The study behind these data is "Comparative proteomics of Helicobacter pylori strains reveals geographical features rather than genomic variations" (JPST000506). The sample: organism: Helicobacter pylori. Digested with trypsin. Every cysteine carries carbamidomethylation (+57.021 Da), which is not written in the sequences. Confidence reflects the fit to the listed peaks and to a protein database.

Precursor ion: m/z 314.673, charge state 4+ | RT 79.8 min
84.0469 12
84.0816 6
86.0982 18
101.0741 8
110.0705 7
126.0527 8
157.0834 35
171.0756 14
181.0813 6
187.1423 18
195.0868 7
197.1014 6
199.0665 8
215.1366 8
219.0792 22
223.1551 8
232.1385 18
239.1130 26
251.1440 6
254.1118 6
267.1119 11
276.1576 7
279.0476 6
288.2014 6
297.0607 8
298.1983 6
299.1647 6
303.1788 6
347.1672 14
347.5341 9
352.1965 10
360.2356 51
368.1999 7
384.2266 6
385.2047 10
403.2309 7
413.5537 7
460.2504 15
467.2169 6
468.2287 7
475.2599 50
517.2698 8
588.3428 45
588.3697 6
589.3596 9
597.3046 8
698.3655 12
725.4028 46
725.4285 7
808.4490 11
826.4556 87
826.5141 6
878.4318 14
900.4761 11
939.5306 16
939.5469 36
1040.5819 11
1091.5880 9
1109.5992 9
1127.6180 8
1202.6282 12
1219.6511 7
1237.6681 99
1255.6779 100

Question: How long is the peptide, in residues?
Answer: A total of 11 residues.

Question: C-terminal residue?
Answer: Lysine (K)

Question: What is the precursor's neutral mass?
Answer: 1254.663 Da, the result of (m/z minus 1.00728) times 4.

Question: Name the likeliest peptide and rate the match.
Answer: {"QSTITHIDGRK": "99%"}

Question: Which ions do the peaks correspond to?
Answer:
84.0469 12 Imm-Q-NH3
84.0816 6 Imm-K-NH3
86.0982 18 Imm-L/I
101.0741 8 a1
110.0705 7 Imm-H
126.0527 8 n/a
157.0834 35 n/a
171.0756 14 n/a
181.0813 6 n/a
187.1423 18 n/a
195.0868 7 n/a
197.1014 6 n/a
199.0665 8 b2-NH3
215.1366 8 n/a
219.0792 22 n/a
223.1551 8 n/a
232.1385 18 n/a
239.1130 26 n/a
251.1440 6 n/a
254.1118 6 n/a
267.1119 11 n/a
276.1576 7 y7 3+
279.0476 6 n/a
288.2014 6 n/a
297.0607 8 n/a
298.1983 6 n/a
299.1647 6 n/a
303.1788 6 n/a
347.1672 14 n/a
347.5341 9 y9 3+
352.1965 10 int. ITH
360.2356 51 y3
368.1999 7 n/a
384.2266 6 n/a
385.2047 10 n/a
403.2309 7 n/a
413.5537 7 n/a
460.2504 15 n/a
467.2169 6 n/a
468.2287 7 b9-H2O 2+
475.2599 50 y4
517.2698 8 n/a
588.3428 45 y5
588.3697 6 n/a
589.3596 9 n/a
597.3046 8 n/a
698.3655 12 n/a
725.4028 46 y6
725.4285 7 n/a
808.4490 11 y7-H2O
826.4556 87 y7
826.5141 6 n/a
878.4318 14 b8-H2O
900.4761 11 n/a
939.5306 16 y8
939.5469 36 n/a
1040.5819 11 y9
1091.5880 9 b10-H2O
1109.5992 9 b10
1127.6180 8 y10
1202.6282 12 n/a
1219.6511 7 n/a
1237.6681 99 n/a
1255.6779 100 prec

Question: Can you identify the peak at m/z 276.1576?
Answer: The annotation at m/z 276.1576 is y7 3+, which stands for the last 7 residues (THIDGRK), charge 3+.

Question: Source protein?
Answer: Large ribosomal subunit protein uL18 (rplR, P56043, Helicobacter pylori), residues 53 to 63.

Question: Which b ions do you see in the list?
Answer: b10.